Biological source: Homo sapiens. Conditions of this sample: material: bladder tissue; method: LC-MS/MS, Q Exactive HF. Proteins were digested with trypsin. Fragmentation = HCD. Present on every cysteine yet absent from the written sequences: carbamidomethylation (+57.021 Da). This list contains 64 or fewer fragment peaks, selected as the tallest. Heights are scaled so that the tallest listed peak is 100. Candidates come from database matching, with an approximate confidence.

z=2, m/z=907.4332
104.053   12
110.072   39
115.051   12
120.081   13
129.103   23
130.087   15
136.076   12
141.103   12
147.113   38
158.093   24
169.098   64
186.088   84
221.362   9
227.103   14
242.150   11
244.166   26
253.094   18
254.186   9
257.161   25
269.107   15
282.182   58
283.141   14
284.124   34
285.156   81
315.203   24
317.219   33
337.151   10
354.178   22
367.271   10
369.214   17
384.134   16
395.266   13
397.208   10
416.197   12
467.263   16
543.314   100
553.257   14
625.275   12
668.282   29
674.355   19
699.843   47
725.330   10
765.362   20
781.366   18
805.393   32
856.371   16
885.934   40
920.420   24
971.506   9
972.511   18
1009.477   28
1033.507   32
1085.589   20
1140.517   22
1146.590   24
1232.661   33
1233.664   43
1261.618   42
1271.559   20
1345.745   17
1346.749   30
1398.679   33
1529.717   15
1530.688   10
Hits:
1) [+43.0058]-AAVMHDILDMMPEGIK	confident
Mods: carbamylation on the N-terminus
Formula: C77H128N20O24S3
Calculated monoisotopic mass: 1812.8572 Da
Mass error: -3.0 ppm
Source protein: Pre-mRNA-processing-splicing factor 8 (PRPF8, Q6P2Q9)
Residues: 687-702
Interpreted peaks: imm M = 104.053, imm H = 110.072, b1 = 115.051, y1-H2O = 129.103, y1-NH3 = 130.087, y1 = 147.113, a2 = 158.093, b2 = 186.088, int PE = 227.103, int HD = 253.094, a3 = 257.161, int MH = 269.107, int PEG = 284.124, b3 = 285.156, y3 = 317.219, int MHD = 384.134, int PEGI = 397.208, b4 = 416.197, y5 = 543.314, b5 = 553.257, b6 = 668.282, y6 = 674.355, y12^2 = 699.843, y13^2 = 765.362, b7 = 781.366, y7 = 805.393, y8 = 920.420, b9 = 1009.477, y9 = 1033.507, b10 = 1140.517, y10 = 1146.590, y11 = 1261.618, b11 = 1271.559, y12 = 1398.679, y13 = 1529.717